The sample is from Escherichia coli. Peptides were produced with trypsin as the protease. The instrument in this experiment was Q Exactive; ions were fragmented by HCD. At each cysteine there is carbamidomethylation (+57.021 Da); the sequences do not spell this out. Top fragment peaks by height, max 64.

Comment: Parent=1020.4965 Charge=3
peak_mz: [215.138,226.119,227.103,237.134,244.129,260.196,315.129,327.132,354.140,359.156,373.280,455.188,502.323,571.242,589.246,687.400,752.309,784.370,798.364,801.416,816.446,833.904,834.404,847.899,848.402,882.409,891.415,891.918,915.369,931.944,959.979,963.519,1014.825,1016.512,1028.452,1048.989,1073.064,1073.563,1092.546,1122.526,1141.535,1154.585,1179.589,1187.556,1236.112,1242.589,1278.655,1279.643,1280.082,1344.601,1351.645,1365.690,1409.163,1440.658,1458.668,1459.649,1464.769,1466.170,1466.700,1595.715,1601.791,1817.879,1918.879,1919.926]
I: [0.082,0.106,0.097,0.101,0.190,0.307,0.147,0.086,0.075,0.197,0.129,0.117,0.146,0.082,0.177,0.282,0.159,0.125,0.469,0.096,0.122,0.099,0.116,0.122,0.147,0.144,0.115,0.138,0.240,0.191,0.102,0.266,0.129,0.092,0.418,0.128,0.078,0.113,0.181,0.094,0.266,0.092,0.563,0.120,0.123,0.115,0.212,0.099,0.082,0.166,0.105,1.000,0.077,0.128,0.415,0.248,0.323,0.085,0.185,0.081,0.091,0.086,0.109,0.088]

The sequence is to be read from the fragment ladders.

The precursor at m/z 1020.4965, charge 3+, has a neutral mass of 3058.468 Da.

We read the y series from the C-terminus, starting from water plus a proton (19.018):
y2 260.196: +241.178 = a gap that could be K + L/I
y3 373.280: +113.084 = L/I
y4 502.323: +129.043 = E
y6 687.400: +185.077 = a gap that could be A + N, or G + Q
y7 816.446: +129.046 = E
y8 963.519: +147.073 = F
y9 1092.546: +129.027 = E
y10 1179.589: +87.043 = S
y11 1278.655: +99.066 = V
y12 1365.690: +87.035 = S
y13 1464.769: +99.079 = V
From the end of the y ladder to the whole peptide (MH+): 1594.71 = residues not identified by this step

b series read N-terminus first; origin at a proton (1.007):
b2 244.129: +243.122 = a gap that could be D + K, or R + S
b3 359.156: +115.027 = D
b5 589.246: +230.090 = a gap that could be E + T, or M + V
b6 752.309: +163.063 = Y
b7 915.369: +163.060 = Y
b8 1028.452: +113.083 = L/I
b9 1141.535: +113.083 = L/I
b10 1242.589: +101.054 = T
b12 1458.668: +216.079 = a gap that could be D + T, or E + S
b13 1595.715: +137.047 = H

Together the steps give <243.122>D<230.090>YYLLT<216.079>HVSVSEFE<185.077>EL<241.178>, with each open stretch written as its mass. Read L as L or I.

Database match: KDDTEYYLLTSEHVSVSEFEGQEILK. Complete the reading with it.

KD weighs 243.122, for the gap of 243.122.
TE weighs 230.090, for the gap of 230.090.
SE weighs 216.075, for the gap of 216.079.
GQ weighs 185.080, for the gap of 185.077.
LK weighs 241.179, for the gap of 241.178.
The whole peptide comes to 3058.466 Da, against 3058.468 measured.

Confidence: 99%
Peak annotations:
mz,ion
260.20,y2
373.28,y3
502.32,y4
687.40,y6
816.45,y7
963.52,y8
1092.55,y9
1179.59,y10
1278.66,y11
1365.69,y12
1464.77,y13
1601.79,y14
801.42,y14++
1817.88,y16
959.98,y17++
1016.51,y18++
1073.06,y19++
1154.59,y20++
1236.11,y21++
1466.17,y25++
244.13,b2
359.16,b3
589.25,b5
752.31,b6
915.37,b7
1028.45,b8
1141.54,b9
1242.59,b10
1458.67,b12
1595.72,b13
798.36,b13++
847.90,b14++
891.42,b15++
1048.99,b18++
1122.53,b19++
226.12,b2-H2O
227.10,b2-NH3
571.24,b5-H2O
1440.66,b12-H2O
882.41,b15-H2O++
931.94,b16-H2O++
1014.83,precursor-NH3+++
215.14,internal LT
237.13,internal HV
315.13,internal EGQ
327.13,internal YY
354.14,internal SEH
455.19,internal TSEH
848.40,b14++ isotope
891.92,b15++ isotope
1073.56,y19++ isotope